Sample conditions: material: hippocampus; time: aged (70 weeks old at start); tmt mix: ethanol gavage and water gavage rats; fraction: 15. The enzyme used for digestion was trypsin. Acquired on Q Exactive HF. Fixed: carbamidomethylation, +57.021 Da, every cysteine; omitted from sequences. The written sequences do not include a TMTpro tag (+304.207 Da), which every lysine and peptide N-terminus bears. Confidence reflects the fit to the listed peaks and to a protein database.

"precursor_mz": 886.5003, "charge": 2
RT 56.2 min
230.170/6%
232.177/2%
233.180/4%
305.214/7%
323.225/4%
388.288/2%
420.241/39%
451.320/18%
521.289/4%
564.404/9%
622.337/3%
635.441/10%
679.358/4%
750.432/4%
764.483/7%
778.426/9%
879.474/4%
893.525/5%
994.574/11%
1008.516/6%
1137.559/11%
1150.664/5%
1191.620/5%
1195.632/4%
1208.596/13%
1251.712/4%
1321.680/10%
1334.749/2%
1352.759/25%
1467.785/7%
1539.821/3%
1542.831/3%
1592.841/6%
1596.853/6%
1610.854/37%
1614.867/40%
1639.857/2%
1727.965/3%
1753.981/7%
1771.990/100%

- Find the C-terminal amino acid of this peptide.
  K = lysine.

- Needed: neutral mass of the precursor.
  The neutral mass is 1770.986 Da, from (m/z − 1.00728) × 2.

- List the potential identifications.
  * N[Deamidated]TTGVTEEALK	99%

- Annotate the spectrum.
    305.21 cleaved tag
  420.24 b1
  451.32 y1
  521.29 b2
  564.40 y2
  622.34 b3
  635.44 y3
  679.36 b4
  750.43 a5
  764.48 y4
  778.43 b5
  879.47 b6
  893.53 y5
  994.57 y6
  1008.52 b7
  1137.56 b8
  1150.66 y8
  1208.60 b9
  1251.71 y9
  1321.68 b10
  1334.75 y10-18
  1352.76 y10
  1771.99 precursor

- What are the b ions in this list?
  b1, b2, b3, b4, b5, b6, b7, b8, b9 and b10.

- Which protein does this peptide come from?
  Spectrin alpha chain, non-erythrocytic 1 (Sptan1, P16086), residues 2316 to 2326; the same sequence is also encoded elsewhere (other genes: 2).

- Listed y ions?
  y1, y2, y3, y4, y5, y6, y8, y9 and y10.